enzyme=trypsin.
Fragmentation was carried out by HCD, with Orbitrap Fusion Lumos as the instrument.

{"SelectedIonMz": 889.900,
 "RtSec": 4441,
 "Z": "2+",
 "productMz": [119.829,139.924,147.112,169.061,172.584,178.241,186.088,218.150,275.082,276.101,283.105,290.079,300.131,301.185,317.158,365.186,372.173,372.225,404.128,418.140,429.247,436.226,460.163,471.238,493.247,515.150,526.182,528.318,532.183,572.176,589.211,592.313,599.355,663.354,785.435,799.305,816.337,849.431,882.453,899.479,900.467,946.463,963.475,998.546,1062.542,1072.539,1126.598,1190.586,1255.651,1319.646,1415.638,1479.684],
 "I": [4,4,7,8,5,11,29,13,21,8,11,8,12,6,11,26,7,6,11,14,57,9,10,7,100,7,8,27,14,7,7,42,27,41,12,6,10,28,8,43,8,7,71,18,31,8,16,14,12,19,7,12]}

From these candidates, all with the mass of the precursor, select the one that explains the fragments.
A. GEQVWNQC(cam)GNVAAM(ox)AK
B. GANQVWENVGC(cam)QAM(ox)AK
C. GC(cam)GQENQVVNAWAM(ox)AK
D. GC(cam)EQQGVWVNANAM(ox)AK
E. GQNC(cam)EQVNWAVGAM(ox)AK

Answer: E

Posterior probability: 99%
Peak identities: 147.112 [y1], 169.061 [b2-NH3], 186.088 [b2], 218.150 [y2], 275.082 [int. NC(cam)], 276.101 [int. GAM(ox)], 283.105 [b3-NH3], 290.079 [int. C(cam)E], 300.131 [b3], 365.186 [y3], 372.225 [y4-CH4SO], 404.128 [int. NC(cam)E], 418.140 [int. C(cam)EQ], 429.247 [y5-CH4SO], 436.226 [y4], 460.163 [b4], 471.238 [int. VNWA], 493.247 [y5], 528.318 [y6-CH4SO], 532.183 [int. QNC(cam)E], 572.176 [b5-NH3], 589.211 [b5], 592.313 [y6], 599.355 [y7-CH4SO], 663.354 [y7], 785.435 [y8-CH4SO], 799.305 [b7-NH3], 816.337 [b7], 849.431 [y8], 899.479 [y9-CH4SO], 946.463 [y9-NH3], 963.475 [y9], 998.546 [y10-CH4SO], 1062.542 [y10], 1126.598 [y11-CH4SO], 1190.586 [y11], 1255.651 [y12-CH4SO], 1319.646 [y12], 1479.684 [y13]